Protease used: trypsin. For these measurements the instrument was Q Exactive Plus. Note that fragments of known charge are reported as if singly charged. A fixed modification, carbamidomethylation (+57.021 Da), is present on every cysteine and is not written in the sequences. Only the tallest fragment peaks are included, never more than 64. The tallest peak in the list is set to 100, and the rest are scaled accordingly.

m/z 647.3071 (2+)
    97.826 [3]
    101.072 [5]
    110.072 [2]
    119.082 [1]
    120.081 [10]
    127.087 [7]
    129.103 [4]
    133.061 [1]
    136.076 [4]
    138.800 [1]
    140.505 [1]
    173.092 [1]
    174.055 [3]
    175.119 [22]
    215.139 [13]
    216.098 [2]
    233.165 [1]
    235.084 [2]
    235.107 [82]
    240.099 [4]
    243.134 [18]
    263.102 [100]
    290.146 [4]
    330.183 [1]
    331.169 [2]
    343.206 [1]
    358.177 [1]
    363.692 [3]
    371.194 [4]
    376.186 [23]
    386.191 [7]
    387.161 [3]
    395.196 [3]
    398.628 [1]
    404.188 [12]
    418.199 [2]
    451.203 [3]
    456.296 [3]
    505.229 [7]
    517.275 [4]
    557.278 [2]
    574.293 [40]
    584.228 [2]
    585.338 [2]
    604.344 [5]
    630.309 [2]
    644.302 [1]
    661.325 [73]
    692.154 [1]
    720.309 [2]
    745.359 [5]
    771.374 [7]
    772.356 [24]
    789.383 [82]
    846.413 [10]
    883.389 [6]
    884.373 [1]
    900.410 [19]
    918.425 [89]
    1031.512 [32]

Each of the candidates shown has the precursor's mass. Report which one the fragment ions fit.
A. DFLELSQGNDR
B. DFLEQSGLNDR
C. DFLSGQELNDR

B. The counts of b and y ions that match are 10 for A, 14 for B and 8 for C.

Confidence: 0.99
Peak assignments: 101.072 -> Q immonium, 120.081 -> F immonium, 175.119 -> y1, 215.139 -> int(LE-28), 216.098 -> int(QS), 235.107 -> a2, 243.134 -> int(LE), 263.102 -> b2, 290.146 -> y2, 331.169 -> y6^2, 358.177 -> b3-18, 371.194 -> int(LEQ), 376.186 -> b3, 386.191 -> y7-18^2, 387.161 -> y3-17, 395.196 -> y7^2, 404.188 -> y3, 451.203 -> y8-17^2, 505.229 -> b4, 517.275 -> y4, 574.293 -> y5, 644.302 -> y6-17, 661.325 -> y6, 771.374 -> y7-18, 772.356 -> y7-17, 789.383 -> y7, 900.410 -> y8-18, 918.425 -> y8, 1031.512 -> y9